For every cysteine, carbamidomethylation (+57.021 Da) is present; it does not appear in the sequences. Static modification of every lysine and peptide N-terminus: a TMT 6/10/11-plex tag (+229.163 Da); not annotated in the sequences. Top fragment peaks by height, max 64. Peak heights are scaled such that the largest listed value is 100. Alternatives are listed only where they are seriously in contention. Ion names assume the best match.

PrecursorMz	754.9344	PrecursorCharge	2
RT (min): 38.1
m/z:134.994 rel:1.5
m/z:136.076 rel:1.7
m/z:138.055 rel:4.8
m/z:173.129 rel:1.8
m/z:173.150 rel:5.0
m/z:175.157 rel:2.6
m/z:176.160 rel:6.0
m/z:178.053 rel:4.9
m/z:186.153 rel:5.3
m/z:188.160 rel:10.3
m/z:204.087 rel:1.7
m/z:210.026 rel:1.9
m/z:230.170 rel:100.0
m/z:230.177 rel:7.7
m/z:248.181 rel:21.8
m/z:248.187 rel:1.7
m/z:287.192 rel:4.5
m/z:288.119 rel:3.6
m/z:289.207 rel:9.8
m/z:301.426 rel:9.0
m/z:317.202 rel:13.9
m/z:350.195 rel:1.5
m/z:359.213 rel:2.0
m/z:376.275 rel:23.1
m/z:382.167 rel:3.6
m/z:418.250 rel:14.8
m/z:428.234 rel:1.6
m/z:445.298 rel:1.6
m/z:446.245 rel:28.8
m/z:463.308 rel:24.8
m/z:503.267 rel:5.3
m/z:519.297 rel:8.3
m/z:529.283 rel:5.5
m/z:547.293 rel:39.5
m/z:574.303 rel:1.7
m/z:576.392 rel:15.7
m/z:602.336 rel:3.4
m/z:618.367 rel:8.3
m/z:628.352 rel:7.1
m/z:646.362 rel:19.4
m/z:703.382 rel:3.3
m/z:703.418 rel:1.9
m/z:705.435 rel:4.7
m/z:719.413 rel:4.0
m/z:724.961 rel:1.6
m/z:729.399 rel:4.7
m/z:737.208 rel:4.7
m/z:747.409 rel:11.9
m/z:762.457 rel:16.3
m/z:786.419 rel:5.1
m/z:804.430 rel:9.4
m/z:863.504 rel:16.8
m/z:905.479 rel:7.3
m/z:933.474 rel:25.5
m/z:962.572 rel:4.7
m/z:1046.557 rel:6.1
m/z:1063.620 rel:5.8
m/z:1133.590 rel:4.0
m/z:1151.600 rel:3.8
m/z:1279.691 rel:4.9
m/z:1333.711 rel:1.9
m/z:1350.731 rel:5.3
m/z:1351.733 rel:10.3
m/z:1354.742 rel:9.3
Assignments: 376.28 -> y1; 463.31 -> y2; 576.39 -> y3; 705.44 -> y4; 762.46 -> y5; 863.50 -> y6; 962.57 -> y7; 1063.62 -> y8; 317.20 -> b1; 446.25 -> b2; 547.29 -> b3; 646.36 -> b4; 747.41 -> b5; 804.43 -> b6; 933.47 -> b7; 1046.56 -> b8; 1133.59 -> b9; 445.30 -> y2-18; 428.23 -> b2-18; 529.28 -> b3-18; 628.35 -> b4-18; 729.40 -> b5-18; 786.42 -> b6-18; 289.21 -> a1; 418.25 -> a2; 519.30 -> a3; 618.37 -> a4; 719.41 -> a5; 905.48 -> a7; 288.12 -> TGE internal; 230.17 -> cleaved tag
Leading candidate: SETVTGELSK
Estimated confidence: confident
Alternative assignments: none
Modified residues: only the fixed ones
Molecular formula: C59[13C]8H115N13[15N]2O23
Theoretical neutral mass: 1507.8499 Da
Cleavages seen: 9 of 9
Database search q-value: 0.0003
Protein: Ankyrin repeat and sterile alpha motif domain-containing protein 1B (Anks1b, Q8BIZ1)
Location: 321-330
Precursor neutral mass: 1507.854 Da
Order not shown by the fragments: none

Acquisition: The sample material stems from Mus musculus. The sample: run type: fraction series; material: hippocampus; time: 12 months of age; extract: RIPA-insoluble fraction (8 M urea, 2% SDS); tmt mix: wild type and N40K transgenic; fraction: 34. Digestion of the proteins employed trypsin. MS2 spectra: HCD, acquired on Q Exactive HF.